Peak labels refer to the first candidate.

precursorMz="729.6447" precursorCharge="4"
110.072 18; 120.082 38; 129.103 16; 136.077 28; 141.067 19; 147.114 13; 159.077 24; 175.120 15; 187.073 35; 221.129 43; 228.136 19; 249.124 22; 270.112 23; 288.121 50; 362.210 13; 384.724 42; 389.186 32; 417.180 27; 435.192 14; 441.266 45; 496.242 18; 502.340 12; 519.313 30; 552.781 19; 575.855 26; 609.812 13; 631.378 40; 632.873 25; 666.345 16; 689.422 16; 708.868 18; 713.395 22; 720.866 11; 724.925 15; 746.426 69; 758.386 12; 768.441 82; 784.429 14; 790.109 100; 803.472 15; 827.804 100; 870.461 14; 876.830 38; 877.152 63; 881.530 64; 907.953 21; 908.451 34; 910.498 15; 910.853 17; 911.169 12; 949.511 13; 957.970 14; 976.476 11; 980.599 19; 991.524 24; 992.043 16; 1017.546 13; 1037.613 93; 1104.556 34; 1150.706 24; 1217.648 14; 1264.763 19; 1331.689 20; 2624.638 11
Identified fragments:
175.12  y1
502.34  y4
631.38  y5
768.44  y6
384.72  y6^2+
881.53  y7
441.27  y7^2+
980.60  y8
1037.61  y9
519.31  y9^2+
1150.71  y10
575.86  y10^2+
1264.76  y11
632.87  y11^2+
689.42  y12^2+
724.93  y13^2+
713.40  y19^3+
746.43  y20^3+
790.11  y21^3+
827.80  y22^3+
876.83  y23^3+
910.50  y24^3+
187.07  b2
288.12  b3
435.19  b4
270.11  b3-18
417.18  b4-18
159.08  a2
221.13  int. TF-28
228.14  int. LN
249.12  int. TF
362.21  int. TFL
110.07  Imm-H
120.08  Imm-F
136.08  Imm-Y
First choice: ADTFLMVRPGTDYALNLGVIHELITR, probability 99%
Elemental formula: C131H211N35O38S; Mass error: +4.2 ppm; Share of listed intensity explained: 70%; Bonds covered: 17 of 25; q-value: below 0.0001; Source protein: Thiosulfate reductase (C3Y92_16355, A0A4P6HN92); Location: 208-233; Observed mass: 2914.550 Da

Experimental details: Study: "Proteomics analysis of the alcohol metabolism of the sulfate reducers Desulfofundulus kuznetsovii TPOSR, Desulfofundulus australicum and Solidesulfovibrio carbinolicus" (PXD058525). Sample details: material: cells; genotype: wild type; treatment: electron donor: methanol; dose: 20 mM; medium: sulfate basal medium with cobalt and vitamin B12; time: mid-exponential phase. The digesting enzyme was trypsin. Instrument: Orbitrap Exploris 480, HCD.